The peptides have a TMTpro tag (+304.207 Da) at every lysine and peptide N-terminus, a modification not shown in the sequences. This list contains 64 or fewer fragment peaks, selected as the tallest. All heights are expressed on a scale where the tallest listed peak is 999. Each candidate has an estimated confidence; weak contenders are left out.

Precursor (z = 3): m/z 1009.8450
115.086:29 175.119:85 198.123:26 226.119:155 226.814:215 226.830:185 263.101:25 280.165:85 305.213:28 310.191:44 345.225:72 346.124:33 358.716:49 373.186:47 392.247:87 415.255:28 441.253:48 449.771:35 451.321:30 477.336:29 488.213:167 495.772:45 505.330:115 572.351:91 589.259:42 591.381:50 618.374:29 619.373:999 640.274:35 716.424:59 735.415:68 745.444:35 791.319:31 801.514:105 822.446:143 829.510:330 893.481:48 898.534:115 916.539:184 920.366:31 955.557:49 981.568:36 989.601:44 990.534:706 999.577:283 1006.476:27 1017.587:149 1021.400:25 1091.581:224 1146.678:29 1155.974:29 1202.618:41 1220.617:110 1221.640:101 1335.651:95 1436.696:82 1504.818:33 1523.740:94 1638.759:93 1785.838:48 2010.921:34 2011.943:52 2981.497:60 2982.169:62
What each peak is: 175.12 = y1 +R; 345.23 = y3 +AV; 572.35 = y5 +NL; 735.42 = y6 +Y; 822.45 = y7 +S; 893.48 = y8 +A; 990.53 = y9 +P; 495.77 = y9²⁺; 1091.58 = y10 +T; 1220.62 = y11 +E; 1335.65 = y12 +D; 1436.70 = y13 +T; 1523.74 = y14 +S; 1638.76 = y15 +D; 1785.84 = y16 +F; 2010.92 = y18 +PQ; 392.25 = b1 +S; 505.33 = b2 +L; 619.37 = b3 +N; 716.42 = b4 +P; 829.51 = b5 +L; 916.54 = b6 +S; 1017.59 = b7 +T; 1202.62 = y11-H2O; 898.53 = b6-H2O; 999.58 = b7-H2O; 477.34 = a2; 591.38 = a3; 801.51 = a5; 198.12 = PQ-CO internal; 226.12 = PQ internal; 263.10 = FD internal; 346.12 = TDE internal; 373.19 = PQF internal; 488.21 = PQFD internal; 305.21 = cleaved tag
Proposed sequence: SLNPLSTPQFDSTDETPASYNLAVR
How sure: 0.99
Could also be: -
Molecular formula: C126[13C]7H208N32[15N]2O46 | Calculated monoisotopic mass: 3026.5157 Da | Error: -0.9 ppm | Backbone bonds with an ion: 21 of 24 | Residues the ladder does not order: P8-Q9, N21-L22, A23-V24

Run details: The proteins were cleaved with trypsin. For these measurements the instrument was Orbitrap Fusion Lumos.